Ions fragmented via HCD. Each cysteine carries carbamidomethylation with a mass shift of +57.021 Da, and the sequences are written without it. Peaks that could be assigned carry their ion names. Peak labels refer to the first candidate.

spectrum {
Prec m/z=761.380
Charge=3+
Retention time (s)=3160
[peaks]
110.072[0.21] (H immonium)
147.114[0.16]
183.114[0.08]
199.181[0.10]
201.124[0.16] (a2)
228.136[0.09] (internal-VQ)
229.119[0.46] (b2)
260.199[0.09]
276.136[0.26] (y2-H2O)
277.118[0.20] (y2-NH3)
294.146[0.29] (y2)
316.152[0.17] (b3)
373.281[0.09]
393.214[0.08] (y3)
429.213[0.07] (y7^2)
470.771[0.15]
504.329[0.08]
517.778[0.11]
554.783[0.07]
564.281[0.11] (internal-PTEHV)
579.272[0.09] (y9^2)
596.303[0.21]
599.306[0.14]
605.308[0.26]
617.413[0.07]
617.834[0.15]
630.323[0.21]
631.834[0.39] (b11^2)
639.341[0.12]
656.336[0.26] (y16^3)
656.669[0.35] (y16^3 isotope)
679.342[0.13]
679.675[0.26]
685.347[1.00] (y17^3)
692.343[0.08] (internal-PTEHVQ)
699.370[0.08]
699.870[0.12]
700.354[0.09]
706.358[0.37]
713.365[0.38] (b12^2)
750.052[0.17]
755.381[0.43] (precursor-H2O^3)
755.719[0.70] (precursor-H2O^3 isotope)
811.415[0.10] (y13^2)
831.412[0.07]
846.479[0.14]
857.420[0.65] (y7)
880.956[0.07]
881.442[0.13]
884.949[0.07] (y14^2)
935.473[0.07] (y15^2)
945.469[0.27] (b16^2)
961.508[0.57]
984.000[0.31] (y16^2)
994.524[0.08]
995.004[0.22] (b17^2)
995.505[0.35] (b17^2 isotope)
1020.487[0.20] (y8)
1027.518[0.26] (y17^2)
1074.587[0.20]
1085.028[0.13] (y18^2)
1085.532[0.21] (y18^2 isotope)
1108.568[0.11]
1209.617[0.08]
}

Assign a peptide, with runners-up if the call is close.
LDSPTFHLTLHYPTEHVQF
Estimated confidence: secure, 99%